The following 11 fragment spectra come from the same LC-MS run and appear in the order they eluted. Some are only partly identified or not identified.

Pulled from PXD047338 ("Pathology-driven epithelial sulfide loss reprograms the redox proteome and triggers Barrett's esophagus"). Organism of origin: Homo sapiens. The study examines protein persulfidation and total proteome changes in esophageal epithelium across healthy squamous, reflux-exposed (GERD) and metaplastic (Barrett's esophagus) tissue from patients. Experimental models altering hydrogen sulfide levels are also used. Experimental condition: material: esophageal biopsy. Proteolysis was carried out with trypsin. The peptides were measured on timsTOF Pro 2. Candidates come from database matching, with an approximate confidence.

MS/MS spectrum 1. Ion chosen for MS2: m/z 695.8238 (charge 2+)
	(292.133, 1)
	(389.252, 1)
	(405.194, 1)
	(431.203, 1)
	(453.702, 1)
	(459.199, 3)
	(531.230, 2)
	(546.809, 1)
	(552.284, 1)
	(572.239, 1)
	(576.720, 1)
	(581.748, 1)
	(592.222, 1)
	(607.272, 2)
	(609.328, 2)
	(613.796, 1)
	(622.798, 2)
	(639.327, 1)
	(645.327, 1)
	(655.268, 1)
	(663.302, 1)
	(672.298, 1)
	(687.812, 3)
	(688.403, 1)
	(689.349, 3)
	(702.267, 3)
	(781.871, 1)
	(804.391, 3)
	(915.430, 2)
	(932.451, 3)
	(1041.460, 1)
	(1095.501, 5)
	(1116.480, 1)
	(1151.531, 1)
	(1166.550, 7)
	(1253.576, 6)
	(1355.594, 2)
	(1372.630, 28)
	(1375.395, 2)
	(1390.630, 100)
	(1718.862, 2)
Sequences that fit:
1) HSAS[Formyl]QYGQDTIR [35%]
Peaks accounted for:
389.252 y3
689.349 y6
1095.501 y9
1166.550 y10
1253.576 y11
1390.630 parent

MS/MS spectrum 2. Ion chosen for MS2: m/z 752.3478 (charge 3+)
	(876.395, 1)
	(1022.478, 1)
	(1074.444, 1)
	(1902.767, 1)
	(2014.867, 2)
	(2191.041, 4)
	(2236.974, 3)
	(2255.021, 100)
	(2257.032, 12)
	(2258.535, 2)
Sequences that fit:
1) KLGEM[Oxidation]WN[Deamidated]NTAADDKQPYEK [35%]
2) KLGEMW[Oxidation]N[Deamidated]NTAADDKQPYEK [20%]
Same sequence; the site is what is uncertain.
Peaks accounted for (first sequence):
1022.478 y8
876.395 b7
1074.444 b9-NH3
2255.021 parent

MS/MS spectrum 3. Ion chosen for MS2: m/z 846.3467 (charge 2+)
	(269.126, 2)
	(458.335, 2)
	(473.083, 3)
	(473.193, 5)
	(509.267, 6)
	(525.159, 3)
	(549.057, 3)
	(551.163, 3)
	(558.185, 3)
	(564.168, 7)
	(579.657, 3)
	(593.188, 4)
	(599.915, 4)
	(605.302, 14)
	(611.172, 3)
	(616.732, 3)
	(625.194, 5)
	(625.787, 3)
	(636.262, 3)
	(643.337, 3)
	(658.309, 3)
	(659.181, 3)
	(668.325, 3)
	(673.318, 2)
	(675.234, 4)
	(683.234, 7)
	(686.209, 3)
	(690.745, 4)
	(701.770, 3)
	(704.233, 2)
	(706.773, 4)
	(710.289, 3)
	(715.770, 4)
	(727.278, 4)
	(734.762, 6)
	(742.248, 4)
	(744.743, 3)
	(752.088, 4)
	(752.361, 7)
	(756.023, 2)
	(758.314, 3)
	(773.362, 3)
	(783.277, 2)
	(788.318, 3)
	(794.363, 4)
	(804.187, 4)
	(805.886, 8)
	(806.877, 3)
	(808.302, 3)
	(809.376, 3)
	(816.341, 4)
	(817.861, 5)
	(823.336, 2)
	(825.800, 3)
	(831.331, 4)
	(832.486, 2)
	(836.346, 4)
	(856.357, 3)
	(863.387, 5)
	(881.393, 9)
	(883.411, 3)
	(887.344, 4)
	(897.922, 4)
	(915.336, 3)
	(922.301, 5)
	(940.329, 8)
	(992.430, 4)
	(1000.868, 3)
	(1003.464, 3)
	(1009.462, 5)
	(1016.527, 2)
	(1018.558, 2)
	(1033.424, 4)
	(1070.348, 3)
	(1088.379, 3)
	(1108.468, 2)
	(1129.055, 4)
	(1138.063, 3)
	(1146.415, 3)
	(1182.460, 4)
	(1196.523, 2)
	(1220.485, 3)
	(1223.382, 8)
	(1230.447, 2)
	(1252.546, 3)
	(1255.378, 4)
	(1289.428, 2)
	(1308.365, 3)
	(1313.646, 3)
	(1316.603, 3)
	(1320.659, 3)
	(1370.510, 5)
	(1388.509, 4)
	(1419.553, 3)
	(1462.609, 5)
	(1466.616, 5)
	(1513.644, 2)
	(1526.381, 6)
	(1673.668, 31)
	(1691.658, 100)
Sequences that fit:
1) SANAEDAQEFSDVER + an aluminium ion in place of three protons (+23.958 Da) (site open) [90%]
Peaks accounted for:
752.361 y6
881.393 y7
1009.462 y8
1419.553 y12
710.289 y12 2+
473.193 b5
683.234 b7
940.329 b9
1289.428 b12
1388.509 b13
863.387 y7-H2O
992.430 y8-NH3
701.770 y12-NH3 2+
758.314 y13-H2O 2+
922.301 b9-H2O
1070.348 b10-NH3
1370.510 b13-H2O

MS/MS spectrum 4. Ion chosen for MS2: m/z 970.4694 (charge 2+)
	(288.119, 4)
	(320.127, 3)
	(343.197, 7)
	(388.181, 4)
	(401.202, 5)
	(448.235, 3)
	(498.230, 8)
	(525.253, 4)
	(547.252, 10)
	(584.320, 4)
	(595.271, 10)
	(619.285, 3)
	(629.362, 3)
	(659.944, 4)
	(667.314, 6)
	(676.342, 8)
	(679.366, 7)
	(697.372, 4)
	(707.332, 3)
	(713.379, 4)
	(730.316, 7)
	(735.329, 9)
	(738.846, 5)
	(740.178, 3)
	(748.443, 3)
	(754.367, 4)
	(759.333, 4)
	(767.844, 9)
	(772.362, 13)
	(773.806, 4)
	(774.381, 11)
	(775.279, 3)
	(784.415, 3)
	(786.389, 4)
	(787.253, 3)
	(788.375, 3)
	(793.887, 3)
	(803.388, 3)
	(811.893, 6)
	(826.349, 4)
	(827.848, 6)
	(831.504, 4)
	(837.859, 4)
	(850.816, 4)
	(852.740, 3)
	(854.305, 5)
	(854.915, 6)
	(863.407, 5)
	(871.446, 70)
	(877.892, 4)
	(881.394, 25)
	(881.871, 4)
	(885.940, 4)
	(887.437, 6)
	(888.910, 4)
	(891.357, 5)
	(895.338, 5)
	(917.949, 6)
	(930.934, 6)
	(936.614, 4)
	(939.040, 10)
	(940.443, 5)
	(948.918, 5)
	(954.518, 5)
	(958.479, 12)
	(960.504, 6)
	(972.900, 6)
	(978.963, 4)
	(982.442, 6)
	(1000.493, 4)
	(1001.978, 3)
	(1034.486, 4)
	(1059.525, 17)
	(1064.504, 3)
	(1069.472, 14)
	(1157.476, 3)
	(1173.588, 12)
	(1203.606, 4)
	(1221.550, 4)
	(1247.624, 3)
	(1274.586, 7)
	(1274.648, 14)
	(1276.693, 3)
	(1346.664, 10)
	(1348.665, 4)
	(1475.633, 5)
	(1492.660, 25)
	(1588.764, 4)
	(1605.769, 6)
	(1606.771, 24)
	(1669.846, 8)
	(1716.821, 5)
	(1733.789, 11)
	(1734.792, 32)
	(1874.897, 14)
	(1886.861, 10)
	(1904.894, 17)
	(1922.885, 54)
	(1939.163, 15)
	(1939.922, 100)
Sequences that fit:
1) SAELNKEVSTNTAM[Oxidation]IQTS [99%]
Modifications: oxidation on M14
Order not shown by the fragments: S1-E3, N5-V8, T12-A13, Q16-T17
Peaks accounted for:
448.235 y4
595.271 y5
881.394 y8
982.442 y9
1069.472 y10
288.119 b3
401.202 b4
871.446 b8
958.479 b9
1059.525 b10
1173.588 b11
1492.660 b14
1605.769 b15
803.388 b15 2+
917.949 b17 2+
754.367 b7-H2O
1475.633 b14-NH3
1588.764 b15-NH3
1716.821 b16-NH3
1939.922 parent
320.127 internal-TAM[Oxidation]
343.197 internal-IQT
388.181 internal-TNTA

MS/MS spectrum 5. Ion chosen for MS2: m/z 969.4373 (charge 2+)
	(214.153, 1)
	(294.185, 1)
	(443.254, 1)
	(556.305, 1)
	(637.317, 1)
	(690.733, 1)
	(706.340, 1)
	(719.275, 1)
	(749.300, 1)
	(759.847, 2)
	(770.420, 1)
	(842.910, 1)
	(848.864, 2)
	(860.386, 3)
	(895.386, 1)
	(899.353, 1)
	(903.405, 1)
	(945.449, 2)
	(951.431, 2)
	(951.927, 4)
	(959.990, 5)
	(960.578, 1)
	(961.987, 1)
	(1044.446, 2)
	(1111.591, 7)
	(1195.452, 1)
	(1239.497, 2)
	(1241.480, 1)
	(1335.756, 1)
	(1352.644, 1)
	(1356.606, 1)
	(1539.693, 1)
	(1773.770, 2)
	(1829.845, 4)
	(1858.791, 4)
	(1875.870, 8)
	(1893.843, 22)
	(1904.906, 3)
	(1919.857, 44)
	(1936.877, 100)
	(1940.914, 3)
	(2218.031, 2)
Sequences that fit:
1) LQSELKTM[Oxidation]QDSVEDFK plus an aluminium ion in place of three protons (+23.958 Da), site not determined [40%]
Peaks accounted for:
294.185 y2
637.317 y5
1239.497 y10
848.864 y14 2+
706.340 y6-H2O
1773.770 b15-H2O
214.153 a2

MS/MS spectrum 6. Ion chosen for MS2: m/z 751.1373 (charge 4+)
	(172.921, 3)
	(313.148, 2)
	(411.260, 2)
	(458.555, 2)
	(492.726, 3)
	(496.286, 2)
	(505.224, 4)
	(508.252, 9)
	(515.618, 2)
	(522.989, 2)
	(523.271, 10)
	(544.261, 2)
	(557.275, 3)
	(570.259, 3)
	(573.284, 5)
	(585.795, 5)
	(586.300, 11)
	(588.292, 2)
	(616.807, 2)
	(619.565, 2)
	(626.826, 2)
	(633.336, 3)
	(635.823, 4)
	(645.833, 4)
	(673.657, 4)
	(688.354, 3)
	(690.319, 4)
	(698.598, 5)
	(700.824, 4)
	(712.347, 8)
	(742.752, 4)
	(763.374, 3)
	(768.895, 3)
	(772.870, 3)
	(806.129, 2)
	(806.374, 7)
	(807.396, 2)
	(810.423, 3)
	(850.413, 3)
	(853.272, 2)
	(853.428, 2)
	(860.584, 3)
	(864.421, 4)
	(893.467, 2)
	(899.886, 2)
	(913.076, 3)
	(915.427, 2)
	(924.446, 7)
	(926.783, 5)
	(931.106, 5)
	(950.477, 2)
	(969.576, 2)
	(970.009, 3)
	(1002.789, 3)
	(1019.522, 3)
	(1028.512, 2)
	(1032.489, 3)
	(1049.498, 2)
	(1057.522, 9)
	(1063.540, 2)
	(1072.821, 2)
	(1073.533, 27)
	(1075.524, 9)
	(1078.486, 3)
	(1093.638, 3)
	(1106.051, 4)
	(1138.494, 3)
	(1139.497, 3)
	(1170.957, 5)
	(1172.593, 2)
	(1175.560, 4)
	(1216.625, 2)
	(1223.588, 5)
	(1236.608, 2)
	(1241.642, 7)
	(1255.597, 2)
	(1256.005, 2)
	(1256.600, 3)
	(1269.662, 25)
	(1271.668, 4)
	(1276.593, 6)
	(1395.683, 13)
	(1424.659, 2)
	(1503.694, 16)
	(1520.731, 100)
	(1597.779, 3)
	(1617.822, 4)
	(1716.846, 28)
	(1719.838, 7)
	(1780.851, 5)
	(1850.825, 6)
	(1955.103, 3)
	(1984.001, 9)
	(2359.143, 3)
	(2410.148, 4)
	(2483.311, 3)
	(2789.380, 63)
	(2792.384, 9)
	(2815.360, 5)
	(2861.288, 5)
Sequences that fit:
1) VIPSQEHLNGPLPVPFTN[Deamidated]GEIQKENSR [80%]
2) VIPSQEHLNGPLPVPFTNGEIQ[Deamidated]KENSR [5%]
Same sequence; the site is what is uncertain.
Peaks accounted for (first sequence):
633.336 y5
1175.560 y10
588.292 y10 2+
1276.593 y11
712.347 y12 2+
1520.731 y13
1716.846 y15
1984.001 y18
2789.380 y25
1172.593 b11
1503.694 y13-NH3
850.413 y15-NH3 2+
1057.522 b10-H2O
313.148 internal-PSQ
508.252 internal-QEHL

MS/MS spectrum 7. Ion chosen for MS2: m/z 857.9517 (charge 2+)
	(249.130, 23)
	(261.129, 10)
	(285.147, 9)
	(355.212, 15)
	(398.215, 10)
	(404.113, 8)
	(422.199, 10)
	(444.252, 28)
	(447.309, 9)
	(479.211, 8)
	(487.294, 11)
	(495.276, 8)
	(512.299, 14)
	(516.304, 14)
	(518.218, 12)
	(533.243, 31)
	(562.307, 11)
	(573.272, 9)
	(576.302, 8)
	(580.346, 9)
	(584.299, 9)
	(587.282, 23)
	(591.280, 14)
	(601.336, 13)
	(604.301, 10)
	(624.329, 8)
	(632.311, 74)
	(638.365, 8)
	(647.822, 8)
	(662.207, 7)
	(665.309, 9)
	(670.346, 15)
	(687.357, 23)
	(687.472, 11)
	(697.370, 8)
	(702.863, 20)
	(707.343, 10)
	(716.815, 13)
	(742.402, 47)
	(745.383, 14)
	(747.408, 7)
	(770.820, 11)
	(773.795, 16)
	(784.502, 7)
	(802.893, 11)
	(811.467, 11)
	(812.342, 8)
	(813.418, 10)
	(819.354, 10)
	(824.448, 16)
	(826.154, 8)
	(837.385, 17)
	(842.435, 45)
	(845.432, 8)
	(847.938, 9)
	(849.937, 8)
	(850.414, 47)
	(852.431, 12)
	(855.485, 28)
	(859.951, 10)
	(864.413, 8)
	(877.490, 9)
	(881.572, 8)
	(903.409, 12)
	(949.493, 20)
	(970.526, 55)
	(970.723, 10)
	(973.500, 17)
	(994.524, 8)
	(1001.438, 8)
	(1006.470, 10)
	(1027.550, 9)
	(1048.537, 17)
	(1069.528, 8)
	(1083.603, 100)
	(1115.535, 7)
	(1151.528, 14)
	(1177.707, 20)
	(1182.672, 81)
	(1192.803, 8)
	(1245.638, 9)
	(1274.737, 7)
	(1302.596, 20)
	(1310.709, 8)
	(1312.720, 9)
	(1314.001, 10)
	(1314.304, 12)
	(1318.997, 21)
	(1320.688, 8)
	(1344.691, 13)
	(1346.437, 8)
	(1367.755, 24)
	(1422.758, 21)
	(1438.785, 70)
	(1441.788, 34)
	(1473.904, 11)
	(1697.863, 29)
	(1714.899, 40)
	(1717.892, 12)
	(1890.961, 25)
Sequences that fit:
1) M[Dioxidation]IAGQVLDINLAAEPK [85%]
Modifications: dioxidation on M1
Order not shown by the fragments: M1-I2, N10-A12, A13-K16
Peaks accounted for:
444.252 y4
742.402 y7
855.485 y8
970.526 y9
1083.603 y10
1182.672 y11
1310.709 y12
1367.755 y13
1438.785 y14
533.243 b5
632.311 b6
745.383 b7
973.500 b9
1069.528 b10-H2O
249.130 a2
1714.899 parent

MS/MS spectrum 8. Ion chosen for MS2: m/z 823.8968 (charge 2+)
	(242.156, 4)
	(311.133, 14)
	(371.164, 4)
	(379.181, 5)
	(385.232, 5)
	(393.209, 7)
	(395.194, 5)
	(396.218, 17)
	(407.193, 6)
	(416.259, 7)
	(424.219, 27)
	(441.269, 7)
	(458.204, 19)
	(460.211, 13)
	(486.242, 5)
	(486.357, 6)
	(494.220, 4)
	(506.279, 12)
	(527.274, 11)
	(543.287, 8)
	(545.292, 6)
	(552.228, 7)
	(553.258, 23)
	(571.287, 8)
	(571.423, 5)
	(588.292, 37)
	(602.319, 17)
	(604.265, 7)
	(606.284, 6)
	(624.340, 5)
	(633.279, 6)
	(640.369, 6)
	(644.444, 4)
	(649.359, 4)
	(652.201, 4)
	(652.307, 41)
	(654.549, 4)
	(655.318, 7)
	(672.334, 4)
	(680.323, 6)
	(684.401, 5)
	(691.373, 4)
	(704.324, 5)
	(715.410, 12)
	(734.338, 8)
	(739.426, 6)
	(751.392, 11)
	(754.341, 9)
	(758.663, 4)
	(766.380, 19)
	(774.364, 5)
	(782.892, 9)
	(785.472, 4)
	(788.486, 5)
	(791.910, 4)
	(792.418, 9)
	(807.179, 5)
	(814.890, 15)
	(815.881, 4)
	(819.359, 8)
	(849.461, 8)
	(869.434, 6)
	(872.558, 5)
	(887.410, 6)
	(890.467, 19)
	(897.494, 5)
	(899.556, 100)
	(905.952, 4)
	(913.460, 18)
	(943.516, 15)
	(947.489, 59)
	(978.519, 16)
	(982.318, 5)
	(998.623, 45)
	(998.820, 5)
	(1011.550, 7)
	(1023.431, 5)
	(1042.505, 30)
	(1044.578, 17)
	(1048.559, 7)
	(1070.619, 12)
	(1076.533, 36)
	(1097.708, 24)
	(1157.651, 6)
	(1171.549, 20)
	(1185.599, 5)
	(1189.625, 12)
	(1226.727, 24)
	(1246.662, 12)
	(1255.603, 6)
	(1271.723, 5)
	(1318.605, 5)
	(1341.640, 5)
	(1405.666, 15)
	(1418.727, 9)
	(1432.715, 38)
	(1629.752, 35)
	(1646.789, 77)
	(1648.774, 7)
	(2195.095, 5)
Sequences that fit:
1) QLSFEEFIM[Dioxidation]LMAR [25%]
2) QLSFEEFIMLM[Dioxidation]AR [15%]
Same sequence; the site is what is uncertain.
Peaks accounted for (first sequence):
766.380 y6
913.460 y7
1042.505 y8
1171.549 y9
1318.605 y10
1405.666 y11
734.338 b6
814.890 parent-H2O 2+
1646.789 parent

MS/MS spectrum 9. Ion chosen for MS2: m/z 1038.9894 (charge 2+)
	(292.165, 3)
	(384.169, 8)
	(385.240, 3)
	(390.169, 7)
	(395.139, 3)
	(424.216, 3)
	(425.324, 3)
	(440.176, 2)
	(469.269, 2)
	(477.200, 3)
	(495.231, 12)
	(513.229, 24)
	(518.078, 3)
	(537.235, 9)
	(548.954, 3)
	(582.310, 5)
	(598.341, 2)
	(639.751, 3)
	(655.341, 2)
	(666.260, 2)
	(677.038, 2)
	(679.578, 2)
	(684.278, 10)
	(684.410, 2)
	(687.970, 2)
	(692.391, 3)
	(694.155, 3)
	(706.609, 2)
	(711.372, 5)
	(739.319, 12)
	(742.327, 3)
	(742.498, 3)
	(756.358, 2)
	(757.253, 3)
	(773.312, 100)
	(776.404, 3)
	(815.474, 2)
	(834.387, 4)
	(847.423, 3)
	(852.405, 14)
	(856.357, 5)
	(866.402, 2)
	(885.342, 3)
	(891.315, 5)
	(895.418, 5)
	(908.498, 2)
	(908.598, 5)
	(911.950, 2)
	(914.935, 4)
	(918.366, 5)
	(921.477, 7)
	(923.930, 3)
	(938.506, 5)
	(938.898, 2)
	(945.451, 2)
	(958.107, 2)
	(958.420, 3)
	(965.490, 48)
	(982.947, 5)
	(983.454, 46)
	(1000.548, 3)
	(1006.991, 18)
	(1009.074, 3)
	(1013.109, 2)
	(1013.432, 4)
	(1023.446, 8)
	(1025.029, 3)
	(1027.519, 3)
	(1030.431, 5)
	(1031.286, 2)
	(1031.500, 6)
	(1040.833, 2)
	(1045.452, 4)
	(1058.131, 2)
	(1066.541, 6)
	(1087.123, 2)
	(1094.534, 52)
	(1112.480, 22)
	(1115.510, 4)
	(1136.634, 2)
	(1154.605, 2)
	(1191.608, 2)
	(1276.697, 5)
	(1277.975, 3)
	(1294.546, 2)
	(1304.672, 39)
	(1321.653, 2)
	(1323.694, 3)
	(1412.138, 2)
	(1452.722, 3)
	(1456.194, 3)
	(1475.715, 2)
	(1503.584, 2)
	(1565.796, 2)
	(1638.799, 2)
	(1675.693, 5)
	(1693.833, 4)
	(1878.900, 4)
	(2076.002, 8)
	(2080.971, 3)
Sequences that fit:
1) TN[Ammonia-loss]GKEPELLEPIPYEFM[Oxidation]A [70%]
Peaks accounted for:
773.312 y6
983.454 y8
1112.480 y9
1878.900 y16
513.229 b5
739.319 b7
852.405 b8
965.490 b9
1094.534 b10
1191.608 b11
1304.672 b12
1693.833 b15
847.423 b15 2+
834.387 b8-H2O
911.950 b16-H2O 2+
1066.541 a10
1006.991 parent-CH4SO 2+
537.235 internal-PYEF
582.310 internal-PELLE

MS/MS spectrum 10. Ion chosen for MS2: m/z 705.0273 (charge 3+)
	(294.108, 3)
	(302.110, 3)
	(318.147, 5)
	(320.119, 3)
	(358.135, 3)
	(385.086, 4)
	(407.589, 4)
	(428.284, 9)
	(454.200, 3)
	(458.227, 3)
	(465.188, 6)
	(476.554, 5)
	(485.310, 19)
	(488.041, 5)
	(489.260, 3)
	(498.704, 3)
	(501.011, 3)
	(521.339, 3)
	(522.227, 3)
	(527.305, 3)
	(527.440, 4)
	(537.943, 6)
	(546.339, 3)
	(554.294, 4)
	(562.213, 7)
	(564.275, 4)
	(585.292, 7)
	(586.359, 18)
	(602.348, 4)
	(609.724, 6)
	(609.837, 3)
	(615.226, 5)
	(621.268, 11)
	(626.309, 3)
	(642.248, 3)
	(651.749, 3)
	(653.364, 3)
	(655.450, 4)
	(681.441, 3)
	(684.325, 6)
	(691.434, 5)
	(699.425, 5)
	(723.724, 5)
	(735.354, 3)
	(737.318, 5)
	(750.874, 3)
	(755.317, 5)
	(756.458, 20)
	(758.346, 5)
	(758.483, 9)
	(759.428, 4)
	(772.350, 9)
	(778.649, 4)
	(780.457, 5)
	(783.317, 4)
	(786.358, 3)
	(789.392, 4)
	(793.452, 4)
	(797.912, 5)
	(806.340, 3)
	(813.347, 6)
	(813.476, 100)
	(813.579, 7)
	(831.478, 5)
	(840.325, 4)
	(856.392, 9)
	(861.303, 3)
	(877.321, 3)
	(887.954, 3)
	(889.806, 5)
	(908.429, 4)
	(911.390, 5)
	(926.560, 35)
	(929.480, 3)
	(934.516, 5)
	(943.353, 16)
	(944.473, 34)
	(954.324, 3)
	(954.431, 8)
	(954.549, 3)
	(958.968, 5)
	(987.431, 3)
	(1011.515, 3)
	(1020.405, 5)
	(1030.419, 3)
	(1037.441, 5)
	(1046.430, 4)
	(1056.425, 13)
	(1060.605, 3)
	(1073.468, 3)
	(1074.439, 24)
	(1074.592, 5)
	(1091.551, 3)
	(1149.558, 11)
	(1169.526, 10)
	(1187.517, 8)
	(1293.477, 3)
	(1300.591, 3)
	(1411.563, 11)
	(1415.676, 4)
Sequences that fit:
1) ISFDEYW[Dioxidation]TLIGGITGPIAK [40%]
Peaks accounted for:
428.284 y4
485.310 y5
586.359 y6
699.425 y7
756.458 y8
813.476 y9
926.560 y10
755.317 b6
1074.439 b8
1187.517 b9
1300.591 b10
737.318 b6-H2O
1056.425 b8-H2O
1169.526 b9-H2O

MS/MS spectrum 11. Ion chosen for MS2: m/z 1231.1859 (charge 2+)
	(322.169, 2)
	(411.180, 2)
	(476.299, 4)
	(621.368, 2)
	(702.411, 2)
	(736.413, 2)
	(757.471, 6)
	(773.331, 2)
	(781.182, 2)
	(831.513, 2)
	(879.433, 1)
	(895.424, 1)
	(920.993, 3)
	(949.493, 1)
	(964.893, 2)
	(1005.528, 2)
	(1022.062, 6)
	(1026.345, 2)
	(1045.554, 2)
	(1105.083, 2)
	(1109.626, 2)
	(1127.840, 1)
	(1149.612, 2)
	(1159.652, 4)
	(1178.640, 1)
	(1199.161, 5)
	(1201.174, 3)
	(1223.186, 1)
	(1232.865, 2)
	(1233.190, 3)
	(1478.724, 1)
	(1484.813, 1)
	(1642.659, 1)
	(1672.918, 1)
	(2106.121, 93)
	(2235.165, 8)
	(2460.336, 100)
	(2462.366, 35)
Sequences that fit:
1) LLQPPAPIM[Oxidation]PLDTNWPLLTVSK via the M+1 peak [30%]
2) LLQ[Deamidated]PPAPIM[Oxidation]PLDTNWPLLTVSK [10%]
Peaks accounted for (first sequence):
757.471 y7
920.993 y16 2+
2106.121 y19